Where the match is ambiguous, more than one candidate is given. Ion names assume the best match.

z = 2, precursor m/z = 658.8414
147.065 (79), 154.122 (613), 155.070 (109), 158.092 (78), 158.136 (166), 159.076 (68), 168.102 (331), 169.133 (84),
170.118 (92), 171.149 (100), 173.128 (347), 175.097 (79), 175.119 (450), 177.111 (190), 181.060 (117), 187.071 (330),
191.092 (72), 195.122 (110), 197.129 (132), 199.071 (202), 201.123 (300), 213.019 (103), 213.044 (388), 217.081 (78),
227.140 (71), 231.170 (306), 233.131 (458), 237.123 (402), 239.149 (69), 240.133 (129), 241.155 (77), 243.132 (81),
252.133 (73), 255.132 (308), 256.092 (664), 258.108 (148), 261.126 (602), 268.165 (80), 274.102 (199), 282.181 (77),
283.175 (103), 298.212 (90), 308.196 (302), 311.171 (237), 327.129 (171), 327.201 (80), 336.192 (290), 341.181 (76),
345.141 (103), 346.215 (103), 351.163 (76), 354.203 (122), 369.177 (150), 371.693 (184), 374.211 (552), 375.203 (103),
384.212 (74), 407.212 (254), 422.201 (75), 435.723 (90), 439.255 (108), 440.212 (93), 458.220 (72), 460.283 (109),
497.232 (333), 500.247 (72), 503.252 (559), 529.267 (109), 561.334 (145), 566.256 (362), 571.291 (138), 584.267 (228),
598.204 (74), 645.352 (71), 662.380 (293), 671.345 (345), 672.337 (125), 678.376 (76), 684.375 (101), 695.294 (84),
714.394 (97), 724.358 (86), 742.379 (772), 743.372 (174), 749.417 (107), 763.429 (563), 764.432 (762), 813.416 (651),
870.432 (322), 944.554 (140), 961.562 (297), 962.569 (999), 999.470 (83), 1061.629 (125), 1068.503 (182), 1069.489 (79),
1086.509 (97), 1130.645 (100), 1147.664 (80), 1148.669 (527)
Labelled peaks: y2 +LV 231.170, b2 +M[Oxidation]L 261.126, b3 +L 374.211, b4 +E 503.252, b6 +PA 671.345, b7 +A 742.379, b8 +A 813.416, b9 +G 870.432, b10 +E 999.470, b11 +S 1086.509, b2-CH4SO 197.129, b4-CH4SO 439.255, b7-CH4SO 678.376, b8-CH4SO 749.417, b11-H2O 1068.503, a2 233.131, a3 346.215, int PAA 240.133, int GES-H2O 256.092, int AGE 258.108, int GES 274.102, int PAAA 311.171, int AGES 345.141, int EPAA 369.177, int PAAAGE 497.232
Putative IDs:
- M[Oxidation]LLEPAAAGESLV: confident, 99%
Modified residues: oxidation on M1 | Formula: C57H97N13O20S | Calculated monoisotopic mass: 1315.6694 Da | Precursor mass error: -0.8 ppm | Share of listed intensity explained: 35% | Source protein: Inositol polyphosphate-related phosphatase domain-containing protein (CHLRE_07g352400v5, A0A2K3DLD8) | Protein positions: 1041-1053 | Organism: Chlamydomonas reinhardtii | Observed mass: 1315.668 Da | Residues the ladder does not order: M1-L2, P5-A6, L12-V13

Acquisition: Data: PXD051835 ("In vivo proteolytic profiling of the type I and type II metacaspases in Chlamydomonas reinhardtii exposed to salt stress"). Taxon: Chlamydomonas reinhardtii. Conditions of this sample: material: cells; extract: N-terminal peptides enriched by strong cation exchange; mix: wild type (light label) and metacaspase mutant (heavy label). The sample was digested using trypsin. The measurements used Q Exactive HF as the mass spectrometer and HCD for fragmentation.